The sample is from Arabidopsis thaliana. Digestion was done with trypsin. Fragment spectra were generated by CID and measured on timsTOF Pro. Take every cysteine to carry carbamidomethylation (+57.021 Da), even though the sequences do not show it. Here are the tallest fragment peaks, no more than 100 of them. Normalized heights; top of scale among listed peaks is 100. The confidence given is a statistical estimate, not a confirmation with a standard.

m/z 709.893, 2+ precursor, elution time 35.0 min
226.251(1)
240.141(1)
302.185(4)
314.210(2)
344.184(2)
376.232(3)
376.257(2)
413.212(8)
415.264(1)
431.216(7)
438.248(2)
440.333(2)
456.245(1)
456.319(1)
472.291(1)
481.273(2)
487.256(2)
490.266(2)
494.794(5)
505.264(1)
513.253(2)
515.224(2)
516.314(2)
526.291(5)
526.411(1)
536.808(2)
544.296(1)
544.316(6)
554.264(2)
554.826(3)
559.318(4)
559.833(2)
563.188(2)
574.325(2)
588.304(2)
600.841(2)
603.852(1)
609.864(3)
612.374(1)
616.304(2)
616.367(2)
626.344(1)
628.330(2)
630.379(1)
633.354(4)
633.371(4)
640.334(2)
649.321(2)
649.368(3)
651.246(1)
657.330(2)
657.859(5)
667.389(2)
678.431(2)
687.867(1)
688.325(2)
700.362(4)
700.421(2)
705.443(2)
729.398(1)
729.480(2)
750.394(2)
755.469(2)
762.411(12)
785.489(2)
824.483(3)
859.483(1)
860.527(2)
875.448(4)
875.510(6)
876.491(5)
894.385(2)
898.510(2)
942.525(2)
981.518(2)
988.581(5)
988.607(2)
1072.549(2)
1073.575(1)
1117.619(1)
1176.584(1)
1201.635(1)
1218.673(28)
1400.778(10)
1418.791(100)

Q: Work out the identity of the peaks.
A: {"344.184": "int ITE", "413.212": "b4-18", "431.216": "b4", "438.248": "y8^2", "487.256": "y5-18", "494.794": "y9^2", "505.264": "y5", "526.291": "b5-18", "544.296": "b5", "559.318": "y10^2", "600.841": "y11-18^2", "628.330": "b12-17^2", "633.354": "y6", "657.859": "y12-17^2", "762.411": "y7", "988.581": "y9", "1117.619": "y10", "1201.635": "b11", "1218.673": "y11", "1418.791": "parent"}

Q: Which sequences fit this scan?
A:
1. SITEIIEKESAAK (0.99)

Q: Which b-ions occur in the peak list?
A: b4, b5 and b11.